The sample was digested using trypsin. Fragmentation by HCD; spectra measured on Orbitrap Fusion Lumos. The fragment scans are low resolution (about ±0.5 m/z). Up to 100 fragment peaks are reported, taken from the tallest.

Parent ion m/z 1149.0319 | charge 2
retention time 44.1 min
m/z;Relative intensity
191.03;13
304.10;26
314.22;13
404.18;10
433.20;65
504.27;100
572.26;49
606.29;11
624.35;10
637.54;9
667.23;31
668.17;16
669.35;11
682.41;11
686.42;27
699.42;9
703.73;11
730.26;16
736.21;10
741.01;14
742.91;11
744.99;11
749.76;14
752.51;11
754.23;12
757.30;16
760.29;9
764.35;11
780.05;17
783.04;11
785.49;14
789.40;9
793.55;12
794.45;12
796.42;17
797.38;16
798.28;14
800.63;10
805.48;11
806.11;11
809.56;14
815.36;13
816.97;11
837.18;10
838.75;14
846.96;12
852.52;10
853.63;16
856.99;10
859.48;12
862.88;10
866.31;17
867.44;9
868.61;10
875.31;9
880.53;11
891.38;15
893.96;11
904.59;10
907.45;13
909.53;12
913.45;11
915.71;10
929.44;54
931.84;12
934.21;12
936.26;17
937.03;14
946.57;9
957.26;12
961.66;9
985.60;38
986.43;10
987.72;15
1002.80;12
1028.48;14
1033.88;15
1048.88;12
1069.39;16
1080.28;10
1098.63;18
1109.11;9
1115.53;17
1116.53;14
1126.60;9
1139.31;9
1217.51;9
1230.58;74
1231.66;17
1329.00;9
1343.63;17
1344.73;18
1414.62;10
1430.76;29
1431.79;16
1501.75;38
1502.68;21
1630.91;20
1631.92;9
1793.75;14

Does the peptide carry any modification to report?
The answer is yes: carbamylation on the N-terminus.

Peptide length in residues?
Residues: 21.

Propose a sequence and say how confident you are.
{"(+43.01)-FLEAYEASIDSVNENPAEGAK": "probable"}

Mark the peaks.
191.03: b(1)
304.10: b(2)
404.18: y(4)
433.20: b(3)
504.27: b(4)
572.26: y(6)
667.23: b(5)
668.17: b(5) M+1
686.42: y(7)
796.42: b(6)
815.36: y(8)
867.44: b(7)
929.44: y(9)
1028.48: y(10)
1115.53: y(11)
1116.53: y(11) M+1
1230.58: y(12)
1231.66: y(12) M+1
1343.63: y(13)
1430.76: y(14)
1431.79: y(14) M+1
1501.75: y(15)
1502.68: y(15) M+1
1630.91: y(16)
1631.92: y(16) M+1
1793.75: y(17)

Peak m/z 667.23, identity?
Ion b(5) is the peak at m/z 667.23: the first 5 residues (FLEAY), charge 1+.

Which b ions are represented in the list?
b1, b2, b3, b4, b5, b6 and b7.

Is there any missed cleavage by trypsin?
It has none.